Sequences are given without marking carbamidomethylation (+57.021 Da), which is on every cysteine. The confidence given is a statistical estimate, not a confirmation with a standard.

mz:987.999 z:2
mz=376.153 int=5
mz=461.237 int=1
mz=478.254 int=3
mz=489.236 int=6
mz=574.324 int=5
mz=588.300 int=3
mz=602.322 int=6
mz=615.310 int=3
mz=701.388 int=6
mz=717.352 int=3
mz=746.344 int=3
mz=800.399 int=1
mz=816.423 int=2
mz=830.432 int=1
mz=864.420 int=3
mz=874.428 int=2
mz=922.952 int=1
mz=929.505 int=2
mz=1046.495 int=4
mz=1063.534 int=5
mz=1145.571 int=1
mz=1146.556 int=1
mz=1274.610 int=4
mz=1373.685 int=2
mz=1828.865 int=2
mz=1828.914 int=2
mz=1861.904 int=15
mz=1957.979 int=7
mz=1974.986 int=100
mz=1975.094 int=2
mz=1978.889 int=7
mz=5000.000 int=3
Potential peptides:
1) IPYDIVEVNSVMHTETK: 99%
PTMs: none; Explained intensity: 86%
Ions assigned: 478.254 (y4+); 615.310 (y5+); 746.344 (y6+); 1046.495 (y9+); 1145.571 (y10+); 1274.610 (y11+); 1373.685 (y12+); 1861.904 (y16+); 489.236 (b4+); 602.322 (b5+); 701.388 (b6+); 830.432 (b7+); 929.505 (b8+); 864.420 (b15++); 1828.865 (b16+); 874.428 (y15-NH3++); 922.952 (y16-NH3++); 461.237 (a4+); 574.324 (a5+); 1974.986 (prec+); 376.153 (int PYD); 588.300 (int PYDIV); 717.352 (int PYDIVE)

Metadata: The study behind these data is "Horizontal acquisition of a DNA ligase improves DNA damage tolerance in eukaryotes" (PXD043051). Sample species: Adineta vaga. Peptides were produced with trypsin as the protease. Which instrument? timsTOF Pro.